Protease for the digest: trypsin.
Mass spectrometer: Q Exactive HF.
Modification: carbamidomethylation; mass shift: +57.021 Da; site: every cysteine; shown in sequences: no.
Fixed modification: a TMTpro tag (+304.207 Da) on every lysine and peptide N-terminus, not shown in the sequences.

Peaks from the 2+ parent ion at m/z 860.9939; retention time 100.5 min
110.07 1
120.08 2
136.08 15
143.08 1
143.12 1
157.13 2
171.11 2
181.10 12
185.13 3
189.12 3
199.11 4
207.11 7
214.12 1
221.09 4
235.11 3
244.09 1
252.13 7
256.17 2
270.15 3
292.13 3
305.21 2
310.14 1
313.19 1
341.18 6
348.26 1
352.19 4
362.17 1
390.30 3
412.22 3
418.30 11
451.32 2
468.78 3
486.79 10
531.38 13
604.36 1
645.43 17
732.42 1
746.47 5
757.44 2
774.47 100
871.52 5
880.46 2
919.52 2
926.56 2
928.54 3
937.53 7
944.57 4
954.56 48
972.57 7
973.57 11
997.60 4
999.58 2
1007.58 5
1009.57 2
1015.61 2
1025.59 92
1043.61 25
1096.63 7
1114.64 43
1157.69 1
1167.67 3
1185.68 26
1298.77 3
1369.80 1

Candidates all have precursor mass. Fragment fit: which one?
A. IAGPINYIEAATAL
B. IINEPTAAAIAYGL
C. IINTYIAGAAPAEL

The peptide is IINEPTAAAIAYGL (B).

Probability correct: 0.99
Ions assigned: 136.08 (immonium Y); 143.08 (int AA); 157.13 (int AI-CO); 171.11 (y2-H2O); 181.10 (int PT-H2O); 185.13 (int AI); 189.12 (y2); 199.11 (int PT); 207.11 (int AY-CO); 214.12 (int AAA); 221.09 (int YG); 235.11 (int AY); 244.09 (int NE); 252.13 (int PTA-H2O); 256.17 (int AAI); 270.15 (int PTA); 292.13 (int AYG); 305.21 (cleaved tag); 341.18 (int PTAA); 352.19 (y3); 390.30 (a1); 412.22 (int PTAAA); 418.30 (b1); 531.38 (b2); 645.43 (b3); 746.47 (a4); 757.44 (b4-NH3); 774.47 (b4); 871.52 (b5); 944.57 (a6); 954.56 (b6-H2O); 972.57 (b6); 1015.61 (a7); 1025.59 (b7-H2O); 1043.61 (b7); 1096.63 (b8-H2O); 1114.64 (b8); 1157.69 (a9); 1167.67 (b9-H2O); 1185.68 (b9); 1298.77 (b10); 1369.80 (b11)